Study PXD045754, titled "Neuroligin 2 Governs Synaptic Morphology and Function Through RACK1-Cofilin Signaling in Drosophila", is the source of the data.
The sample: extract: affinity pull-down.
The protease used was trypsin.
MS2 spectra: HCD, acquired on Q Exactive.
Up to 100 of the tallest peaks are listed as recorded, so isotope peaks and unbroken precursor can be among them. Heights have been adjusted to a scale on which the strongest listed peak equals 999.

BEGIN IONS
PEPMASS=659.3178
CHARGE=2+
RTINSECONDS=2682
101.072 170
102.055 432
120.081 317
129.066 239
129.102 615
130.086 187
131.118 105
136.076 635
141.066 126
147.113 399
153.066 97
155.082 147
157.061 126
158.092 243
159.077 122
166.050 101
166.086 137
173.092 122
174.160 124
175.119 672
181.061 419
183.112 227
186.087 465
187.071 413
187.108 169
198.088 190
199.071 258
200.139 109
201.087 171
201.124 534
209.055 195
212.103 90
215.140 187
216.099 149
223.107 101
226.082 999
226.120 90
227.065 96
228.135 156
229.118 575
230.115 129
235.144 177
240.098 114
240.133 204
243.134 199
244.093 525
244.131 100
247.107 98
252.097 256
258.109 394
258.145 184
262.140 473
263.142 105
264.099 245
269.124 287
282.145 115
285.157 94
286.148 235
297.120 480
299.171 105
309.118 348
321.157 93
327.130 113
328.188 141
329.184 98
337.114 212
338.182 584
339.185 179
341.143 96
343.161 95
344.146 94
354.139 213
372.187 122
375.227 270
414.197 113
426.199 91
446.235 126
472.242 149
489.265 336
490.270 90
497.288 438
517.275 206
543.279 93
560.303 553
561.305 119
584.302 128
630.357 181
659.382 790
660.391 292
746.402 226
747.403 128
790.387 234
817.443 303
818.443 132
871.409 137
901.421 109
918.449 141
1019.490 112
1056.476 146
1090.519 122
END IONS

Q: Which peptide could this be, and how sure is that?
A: ENAGEASVANLDK
Confidence in the match: very high
Alternatives: none

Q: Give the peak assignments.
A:
* 102.055 = a1
* 129.102 = y1-H2O
* 130.086 = y1-NH3
* 147.113 = y1
* 216.099 = a2
* 226.082 = b2-H2O
* 227.065 = b2-NH3
* 240.098 = int(AGE-H2O)
* 240.133 = int(ASV-H2O)
* 244.093 = b2
* 244.131 = y2-H2O
* 258.109 = int(AGE)
* 258.145 = int(ASV)
* 262.140 = y2
* 263.142 = y2 iso1
* 285.157 = int(VAN)
* 297.120 = b3-H2O
* 299.171 = int(ANL)
* 329.184 = int(ASVA)
* 343.161 = int(NLD)
* 354.139 = b4-H2O
* 372.187 = int(SVAN)
* 375.227 = y3
* 414.197 = int(ANLD)
* 472.242 = y4-NH3
* 489.265 = y4
* 490.270 = y4 iso1
* 543.279 = y5-NH3
* 560.303 = y5
* 561.305 = y5 iso1
* 746.402 = y7
* 747.403 = y7 iso1
* 817.443 = y8
* 818.443 = y8 iso1

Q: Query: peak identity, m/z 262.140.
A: m/z 262.140, ion y2, the last 2 residues (DK), charge 1+.

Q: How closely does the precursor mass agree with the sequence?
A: The theoretical value, m/z 659.3177, yields a relative error of +0.2 ppm.

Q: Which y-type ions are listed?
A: y1, y2, y3, y4, y5, y7 and y8.